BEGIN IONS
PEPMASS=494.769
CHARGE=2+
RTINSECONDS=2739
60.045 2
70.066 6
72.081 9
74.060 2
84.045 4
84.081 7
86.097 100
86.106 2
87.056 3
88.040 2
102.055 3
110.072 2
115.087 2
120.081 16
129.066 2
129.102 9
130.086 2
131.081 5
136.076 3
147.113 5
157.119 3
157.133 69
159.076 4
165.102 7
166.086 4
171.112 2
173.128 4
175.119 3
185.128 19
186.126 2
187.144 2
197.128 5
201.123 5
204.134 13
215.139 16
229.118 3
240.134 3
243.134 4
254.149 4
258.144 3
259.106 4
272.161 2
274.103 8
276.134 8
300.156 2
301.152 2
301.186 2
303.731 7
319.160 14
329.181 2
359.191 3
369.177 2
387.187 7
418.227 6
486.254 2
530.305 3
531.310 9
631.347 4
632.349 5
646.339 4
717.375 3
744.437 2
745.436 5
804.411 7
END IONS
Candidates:
* ALSADLVDGK - secure, 99%
Elemental formula: C42H73N11O16
Theoretical neutral mass: 987.5237 Da
Matched intensity: 70%
Bonds covered: 8 of 9
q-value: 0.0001
Species: Fructobacillus tropaeoli
Residues whose order the peaks leave open: A1-L2
Interpreted peaks:
60.045	imm(S)
72.081	imm(V)
84.081	imm(K-17)
86.097	imm(L/I)
88.040	imm(D)
129.102	y1-18
130.086	y1-17
131.081	SA-28 internal
147.113	y1
157.133	a2
159.076	SA internal
173.128	LS-28 internal
185.128	b2
201.123	LS internal
204.134	y2
229.118	DL internal
254.149	b3-18
272.161	b3
274.103	SAD internal
300.156	ADL internal
301.152	y3-18
319.160	y3
359.191	y7^2
387.187	LSAD internal
418.227	y4
486.254	precursor-17^2
531.310	y5
646.339	y6
717.375	y7
804.411	y8

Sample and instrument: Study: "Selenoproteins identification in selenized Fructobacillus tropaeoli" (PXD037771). Derived from Fructobacillus tropaeoli. The sample: strain: CRL 2034; material: cell-free extract; medium: MRSf; time: 24 h growth; extract: size-exclusion chromatography selenium peak fraction, trypsin digest. Proteolytic enzyme: trypsin. For these measurements the instrument was Q Exactive HF and fragmentation was done by HCD.